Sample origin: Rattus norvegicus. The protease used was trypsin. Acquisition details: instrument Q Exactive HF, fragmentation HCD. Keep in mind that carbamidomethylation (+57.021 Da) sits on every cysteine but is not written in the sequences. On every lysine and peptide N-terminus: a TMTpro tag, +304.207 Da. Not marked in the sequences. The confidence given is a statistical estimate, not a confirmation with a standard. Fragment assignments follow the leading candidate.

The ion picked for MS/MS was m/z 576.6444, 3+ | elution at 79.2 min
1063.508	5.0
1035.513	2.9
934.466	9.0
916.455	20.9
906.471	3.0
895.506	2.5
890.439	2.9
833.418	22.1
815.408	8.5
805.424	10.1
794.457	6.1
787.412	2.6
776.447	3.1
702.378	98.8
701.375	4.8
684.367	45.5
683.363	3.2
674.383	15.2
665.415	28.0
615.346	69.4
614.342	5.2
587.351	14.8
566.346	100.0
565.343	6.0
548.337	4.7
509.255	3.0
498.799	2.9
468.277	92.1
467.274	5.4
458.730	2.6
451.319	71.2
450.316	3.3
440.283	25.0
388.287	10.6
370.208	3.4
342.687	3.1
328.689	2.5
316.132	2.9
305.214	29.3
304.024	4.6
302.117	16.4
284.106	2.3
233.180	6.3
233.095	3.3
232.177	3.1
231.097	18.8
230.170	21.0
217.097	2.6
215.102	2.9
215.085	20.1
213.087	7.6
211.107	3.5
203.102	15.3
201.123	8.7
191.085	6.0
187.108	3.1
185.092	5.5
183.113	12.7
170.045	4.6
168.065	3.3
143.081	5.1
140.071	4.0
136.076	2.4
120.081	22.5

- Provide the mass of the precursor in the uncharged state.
  1726.911 Da, where the mass equals 3 times (m/z − 1.00728).

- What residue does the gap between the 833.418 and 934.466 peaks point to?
  The gap amounts to 101.048; the matching residue is threonine (T) at residue mass 101.048.

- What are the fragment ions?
  451.32 -> y1, 566.35 -> y2, 665.42 -> y3, 794.46 -> y4, 895.51 -> y5, 468.28 -> b1, 615.35 -> b2, 702.38 -> b3, 833.42 -> b4, 934.47 -> b5, 1063.51 -> b6, 548.34 -> y2-H2O, 776.45 -> y4-H2O, 684.37 -> b3-H2O, 815.41 -> b4-H2O, 916.46 -> b5-H2O, 440.28 -> a1, 587.35 -> a2, 674.38 -> a3, 805.42 -> a4, 906.47 -> a5, 1035.51 -> a6, 187.11 -> internal VD-CO, 203.10 -> internal TE-CO, 213.09 -> internal TE-H2O, 215.09 -> internal MT-H2O, 215.10 -> internal VD, 231.10 -> internal TE, 233.10 -> internal MT, 120.08 -> imm(F), 136.08 -> imm(Y), 305.21 -> intact tag

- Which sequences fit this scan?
  YFSMTEVDK (99%)

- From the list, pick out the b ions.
  b1, b2, b3, b4, b5 and b6.

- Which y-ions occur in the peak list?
  y1, y2, y3, y4 and y5.

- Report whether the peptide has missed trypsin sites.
  No site was missed.